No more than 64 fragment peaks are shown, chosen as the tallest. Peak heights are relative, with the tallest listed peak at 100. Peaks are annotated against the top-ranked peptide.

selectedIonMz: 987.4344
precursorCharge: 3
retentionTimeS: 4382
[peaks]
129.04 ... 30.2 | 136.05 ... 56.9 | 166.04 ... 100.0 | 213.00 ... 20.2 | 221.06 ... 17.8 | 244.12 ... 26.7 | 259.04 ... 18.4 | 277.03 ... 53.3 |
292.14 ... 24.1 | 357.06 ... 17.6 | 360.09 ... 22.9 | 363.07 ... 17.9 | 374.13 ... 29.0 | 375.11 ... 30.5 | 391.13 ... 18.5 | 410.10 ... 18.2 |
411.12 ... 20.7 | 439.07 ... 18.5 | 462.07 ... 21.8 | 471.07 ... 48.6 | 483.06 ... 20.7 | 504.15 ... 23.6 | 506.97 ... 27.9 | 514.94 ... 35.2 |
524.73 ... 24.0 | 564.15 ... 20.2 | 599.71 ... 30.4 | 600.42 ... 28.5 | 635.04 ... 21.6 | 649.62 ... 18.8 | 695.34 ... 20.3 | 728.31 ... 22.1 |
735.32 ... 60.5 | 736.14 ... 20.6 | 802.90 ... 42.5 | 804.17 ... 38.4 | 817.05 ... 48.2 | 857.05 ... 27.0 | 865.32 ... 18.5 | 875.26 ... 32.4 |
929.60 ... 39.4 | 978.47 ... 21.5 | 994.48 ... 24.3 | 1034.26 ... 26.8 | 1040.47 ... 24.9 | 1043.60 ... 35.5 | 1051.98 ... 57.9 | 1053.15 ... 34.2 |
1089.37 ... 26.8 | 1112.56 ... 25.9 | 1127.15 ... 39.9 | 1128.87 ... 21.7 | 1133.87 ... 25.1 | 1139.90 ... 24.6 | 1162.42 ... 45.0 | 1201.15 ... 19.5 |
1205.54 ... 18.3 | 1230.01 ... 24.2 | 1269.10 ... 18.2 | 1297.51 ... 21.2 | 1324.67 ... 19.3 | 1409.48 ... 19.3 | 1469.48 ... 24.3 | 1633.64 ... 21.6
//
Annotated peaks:
166.04 → y1
410.10 → y3
695.34 → y6
221.06 → b2
292.14 → b3
439.07 → b4
514.94 → b9 2+
564.15 → b10 2+
599.71 → b11 2+
1297.51 → b12
649.62 → b12 2+
735.32 → b14 2+
817.05 → b15 2+
865.32 → b16 2+
994.48 → b18 2+
1051.98 → b19 2+
1133.87 → b20 2+
1162.42 → b21 2+
1324.67 → b24-H2O 2+
411.12 → a4
136.05 → immonium Y
Top candidate: YGAFVKPQHVAVGDYPEEDYGLDDEM[Oxidation] (0.99)
Monoisotopic mass: 2959.2858 Da | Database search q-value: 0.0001 | From protein: MGC132396 protein (tbcb.S, Q3KPK1) | Residues the ladder does not order: Y1-G2, V5-H9, G13-D14, L22-D23, D24-E25

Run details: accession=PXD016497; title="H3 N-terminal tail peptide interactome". The sample originates from Xenopus laevis. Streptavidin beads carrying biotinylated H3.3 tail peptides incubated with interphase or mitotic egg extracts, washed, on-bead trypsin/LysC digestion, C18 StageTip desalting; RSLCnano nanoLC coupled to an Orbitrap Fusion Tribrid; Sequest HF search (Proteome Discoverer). The protease here was trypsin. How were the ions fragmented? By HCD. Low-resolution MS/MS; allow 0.5 m/z on fragment masses.